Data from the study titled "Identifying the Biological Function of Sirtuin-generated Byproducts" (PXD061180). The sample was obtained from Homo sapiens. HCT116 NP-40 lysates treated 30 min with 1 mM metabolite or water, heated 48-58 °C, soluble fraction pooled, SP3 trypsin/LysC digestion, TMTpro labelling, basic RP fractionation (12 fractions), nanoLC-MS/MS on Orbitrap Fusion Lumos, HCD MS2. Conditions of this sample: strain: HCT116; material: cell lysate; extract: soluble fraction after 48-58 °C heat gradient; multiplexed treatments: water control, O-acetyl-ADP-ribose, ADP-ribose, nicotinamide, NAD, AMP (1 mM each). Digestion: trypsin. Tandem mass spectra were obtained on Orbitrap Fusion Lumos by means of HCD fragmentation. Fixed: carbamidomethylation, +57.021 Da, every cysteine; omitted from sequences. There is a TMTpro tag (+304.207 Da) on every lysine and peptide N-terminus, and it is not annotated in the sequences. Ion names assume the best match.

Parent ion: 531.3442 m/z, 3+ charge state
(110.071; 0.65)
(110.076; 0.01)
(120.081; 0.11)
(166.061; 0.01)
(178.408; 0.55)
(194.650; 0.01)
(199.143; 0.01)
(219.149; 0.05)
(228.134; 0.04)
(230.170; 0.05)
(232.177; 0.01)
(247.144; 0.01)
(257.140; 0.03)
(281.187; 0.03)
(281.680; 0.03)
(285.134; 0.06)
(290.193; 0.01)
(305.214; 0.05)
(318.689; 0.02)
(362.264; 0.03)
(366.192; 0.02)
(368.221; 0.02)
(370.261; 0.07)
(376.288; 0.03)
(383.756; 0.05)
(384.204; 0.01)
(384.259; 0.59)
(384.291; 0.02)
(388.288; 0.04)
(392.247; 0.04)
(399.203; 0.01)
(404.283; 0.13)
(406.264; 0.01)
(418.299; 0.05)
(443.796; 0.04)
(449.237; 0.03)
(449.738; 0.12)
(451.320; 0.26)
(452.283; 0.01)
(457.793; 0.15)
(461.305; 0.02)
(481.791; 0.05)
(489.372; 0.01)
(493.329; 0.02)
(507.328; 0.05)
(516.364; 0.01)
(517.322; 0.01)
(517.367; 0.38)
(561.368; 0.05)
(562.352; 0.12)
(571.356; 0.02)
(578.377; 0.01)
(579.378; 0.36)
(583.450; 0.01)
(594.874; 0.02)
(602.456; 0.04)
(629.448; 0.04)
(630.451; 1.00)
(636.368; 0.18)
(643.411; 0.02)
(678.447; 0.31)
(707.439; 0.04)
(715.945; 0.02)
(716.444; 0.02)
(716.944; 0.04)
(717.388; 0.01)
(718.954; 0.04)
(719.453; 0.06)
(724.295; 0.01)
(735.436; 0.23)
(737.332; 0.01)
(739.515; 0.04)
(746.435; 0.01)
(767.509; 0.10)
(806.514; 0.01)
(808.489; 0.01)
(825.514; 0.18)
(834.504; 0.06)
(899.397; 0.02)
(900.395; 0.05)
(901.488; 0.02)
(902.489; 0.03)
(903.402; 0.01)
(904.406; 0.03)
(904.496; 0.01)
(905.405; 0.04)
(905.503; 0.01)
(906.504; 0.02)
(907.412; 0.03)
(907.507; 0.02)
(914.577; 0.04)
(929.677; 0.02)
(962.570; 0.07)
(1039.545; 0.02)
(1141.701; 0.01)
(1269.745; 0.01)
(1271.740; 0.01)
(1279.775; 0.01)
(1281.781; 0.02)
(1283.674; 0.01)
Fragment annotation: 451.320 [y1] | 579.378 [y2] | 290.193 [y2++] | 678.447 [y3] | 825.514 [y4] | 962.570 [y5] | 481.791 [y5++] | 594.874 [y7++] | 404.283 [b1] | 517.367 [b2] | 630.451 [b3] | 767.509 [b4] | 384.259 [b4++] | 914.577 [b5] | 457.793 [b5++] | 507.328 [b6++] | 1141.701 [b7] | 571.356 [b7++] | 561.368 [y2-H2O] | 562.352 [y2-NH3] | 281.680 [y2-NH3++] | 808.489 [y4-NH3] | 376.288 [a1] | 489.372 [a2] | 602.456 [a3] | 739.515 [a4] | 219.149 [FV-CO internal] | 228.134 [VQ internal] | 247.144 [FV internal] | 257.140 [HF-CO internal] | 285.134 [HF internal] | 384.204 [HFV internal] | 110.071 [immonium H] | 120.081 [immonium F] | 305.214 [intact tag]
Assignment: VLLHFVQK (99%)
Mass error: +0.1 ppm
Intensity explained: 67%
Bond coverage: 7 of 7
From protein: Prostamide/prostaglandin F synthase (PRXL2B, Q8TBF2)